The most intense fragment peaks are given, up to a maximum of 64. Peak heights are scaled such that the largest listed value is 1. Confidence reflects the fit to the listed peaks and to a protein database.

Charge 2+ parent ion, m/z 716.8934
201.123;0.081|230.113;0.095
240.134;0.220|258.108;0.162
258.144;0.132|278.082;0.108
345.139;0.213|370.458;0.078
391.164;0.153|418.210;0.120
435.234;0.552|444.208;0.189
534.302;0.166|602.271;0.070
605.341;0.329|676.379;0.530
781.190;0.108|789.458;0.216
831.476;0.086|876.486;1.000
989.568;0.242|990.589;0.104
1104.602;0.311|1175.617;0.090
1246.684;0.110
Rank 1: VSAADISLAAVPYR 0.99
Mods: none; Formula: C64H105N17O20; Error: +0.0 ppm; Bond coverage: 10 of 13; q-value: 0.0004; From protein: Phycobilisome rod-core linker polypeptide CpcG (cpcG, Q05238); Location: 234-247; Precursor neutral mass: 1431.772 Da
Assignments: y3 +PYR at 435.23 | y4 +V at 534.30 | y5 +A at 605.34 | y6 +A at 676.38 | y7 +L at 789.46 | y8 +S at 876.49 | y9 +I at 989.57 | y10 +D at 1104.60 | y12 +AA at 1246.68 | b3 +VSA at 258.14 | b5 +AD at 444.21 | y3-NH3 at 418.21 | b3-H2O at 240.13 | internal IS at 201.12 | internal SAA at 230.11 | internal AAD at 258.11 | internal SAAD at 345.14

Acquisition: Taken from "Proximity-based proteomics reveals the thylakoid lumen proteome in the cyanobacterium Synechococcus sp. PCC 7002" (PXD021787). The study's record names Synechococcus sp. and Picosynechococcus sp. PCC 7002. Sample details: strain: PCC 7002; material: cells; medium: A+ medium, 37 °C, continuous light; treatment: biotin-phenol 2.5 mM 30 min then H2O2 10 mM 1 min (APEX2 labelling); extract: streptavidin enrichment of biotinylated proteins, on-bead trypsin digest. Protein cleavage by trypsin. Tandem mass spectra were obtained on Q Exactive HF-X. Peaks come from MaxQuant's processed lists, in which most multiply charged fragments are given as 1+.